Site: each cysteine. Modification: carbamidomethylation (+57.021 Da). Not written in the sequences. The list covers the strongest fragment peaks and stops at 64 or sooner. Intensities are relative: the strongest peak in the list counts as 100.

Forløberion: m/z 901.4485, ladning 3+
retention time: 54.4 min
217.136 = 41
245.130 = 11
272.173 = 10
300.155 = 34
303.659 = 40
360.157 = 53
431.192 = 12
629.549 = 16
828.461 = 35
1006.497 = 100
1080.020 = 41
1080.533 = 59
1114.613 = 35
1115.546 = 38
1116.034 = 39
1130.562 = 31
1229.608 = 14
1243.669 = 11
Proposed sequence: MLDLAFPDDIAEQLGMNPSKNQVR (very likely, 90%)
Mods: none
Precursor error: +1.2 ppm
Share of listed intensity explained: 68%
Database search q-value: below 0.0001
Residues the ladder does not order: M1-L2, P7-Q13, G15-N17, P18-R24
Peaks accounted for:
1006.497	y18^2
360.157	b3
217.136	a2
1080.020	y19^2
1115.546	y20^2
828.461	y7
300.155	int. DLA
1130.562	y10
1229.608	y22^2
431.192	int. AFPD
245.130	b2
1243.669	y11

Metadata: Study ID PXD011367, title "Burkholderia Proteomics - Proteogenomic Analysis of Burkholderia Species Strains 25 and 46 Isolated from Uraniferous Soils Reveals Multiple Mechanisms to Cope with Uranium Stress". Sample from Burkholderia sp. H5.7(2011). Conditions of this sample: strain: SRS-46; genome: SAMN08567954; material: cells; treatment: untreated (no uranium); dose: 0 µM uranium; time: 1 day; medium: 4 M medium with 0.04% yeast extract. Enzyme used for proteolysis: trypsin. For these measurements the instrument was Q Exactive.